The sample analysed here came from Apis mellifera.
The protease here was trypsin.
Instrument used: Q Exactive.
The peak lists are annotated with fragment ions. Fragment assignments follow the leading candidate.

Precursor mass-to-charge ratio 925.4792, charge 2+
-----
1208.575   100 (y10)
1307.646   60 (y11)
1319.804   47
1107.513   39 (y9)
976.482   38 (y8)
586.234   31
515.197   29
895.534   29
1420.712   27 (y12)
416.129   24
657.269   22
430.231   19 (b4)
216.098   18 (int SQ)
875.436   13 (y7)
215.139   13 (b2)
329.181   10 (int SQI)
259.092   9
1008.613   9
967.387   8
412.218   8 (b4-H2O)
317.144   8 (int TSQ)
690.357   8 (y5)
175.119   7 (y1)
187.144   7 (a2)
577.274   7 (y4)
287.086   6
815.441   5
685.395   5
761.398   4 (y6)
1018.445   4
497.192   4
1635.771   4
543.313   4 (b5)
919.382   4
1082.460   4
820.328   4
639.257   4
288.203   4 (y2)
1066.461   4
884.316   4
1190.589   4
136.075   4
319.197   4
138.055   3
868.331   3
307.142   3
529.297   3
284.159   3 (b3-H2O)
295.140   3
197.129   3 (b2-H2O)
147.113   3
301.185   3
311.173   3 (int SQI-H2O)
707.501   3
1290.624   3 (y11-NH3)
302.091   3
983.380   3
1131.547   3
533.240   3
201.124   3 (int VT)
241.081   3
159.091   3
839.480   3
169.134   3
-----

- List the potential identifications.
  LTSQIVTMTNALC(cam)ELR
Est. probability: 0.99

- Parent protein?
  Vinculin (LOC552082, A0A7M7MVH9), residues 324 to 339.

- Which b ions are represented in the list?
  b2, b4 and b5.